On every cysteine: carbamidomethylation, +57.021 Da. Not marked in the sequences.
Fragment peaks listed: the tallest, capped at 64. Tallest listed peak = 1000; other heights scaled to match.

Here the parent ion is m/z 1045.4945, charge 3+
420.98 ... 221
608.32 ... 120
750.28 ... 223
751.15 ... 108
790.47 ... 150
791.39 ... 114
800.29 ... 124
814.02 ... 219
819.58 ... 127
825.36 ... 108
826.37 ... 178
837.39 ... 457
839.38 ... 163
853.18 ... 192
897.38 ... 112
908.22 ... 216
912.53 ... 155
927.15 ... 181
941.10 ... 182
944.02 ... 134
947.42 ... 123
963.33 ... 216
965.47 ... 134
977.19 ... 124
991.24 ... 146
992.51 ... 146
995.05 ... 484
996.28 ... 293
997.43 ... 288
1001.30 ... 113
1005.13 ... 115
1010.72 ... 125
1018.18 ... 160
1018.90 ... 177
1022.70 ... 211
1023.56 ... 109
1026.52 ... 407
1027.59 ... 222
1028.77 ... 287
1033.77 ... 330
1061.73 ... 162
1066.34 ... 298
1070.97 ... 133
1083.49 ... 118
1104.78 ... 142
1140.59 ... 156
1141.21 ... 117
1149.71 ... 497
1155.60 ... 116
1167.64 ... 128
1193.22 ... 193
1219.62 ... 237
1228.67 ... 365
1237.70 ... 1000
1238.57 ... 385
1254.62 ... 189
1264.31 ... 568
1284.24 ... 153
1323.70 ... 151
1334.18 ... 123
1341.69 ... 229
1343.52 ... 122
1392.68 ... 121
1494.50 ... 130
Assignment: KGPSAGEQAPSTPSAAAADVSSTASASAAGTSTDK (90%)
Monoisotopic mass: 3133.4647 Da; Precursor mass error: -1.0 ppm; Intensity explained: 44%; Measured neutral mass: 3133.462 Da; Order not fixed by the main ion series: K1-A9, P10-A17, D19-V20, G30-T31, S32-K35
Fragment annotation: {"608.32": "y(6)", "750.28": "y(8)", "837.39": "y(9)", "908.22": "y(10)", "995.05": "y(11)", "1066.34": "y(12)", "1167.64": "y(13)", "1341.69": "y(15)", "814.02": "y(18)++", "826.37": "b(9)", "790.47": "b(18)++", "897.38": "b(20)++", "941.10": "b(21)++", "1070.97": "b(24)++", "1149.71": "b(26)++", "1193.22": "b(27)++", "1228.67": "b(28)++", "1264.31": "b(29)++", "1343.52": "b(31)++", "1140.59": "b(26)-H2O++", "1219.62": "b(28)-H2O++", "1334.18": "b(31)-H2O++", "1083.49": "a(12)", "1254.62": "y(14) or y(28)++", "1494.50": "b(34)++ or y(34)-H2O++", "751.15": "y(8) M+1"}

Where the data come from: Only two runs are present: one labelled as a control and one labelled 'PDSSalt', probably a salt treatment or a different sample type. Proteolytic enzyme: trypsin. Peptide fragmentation: CID. Fragments were measured at unit resolution, so match them within 0.5 m/z.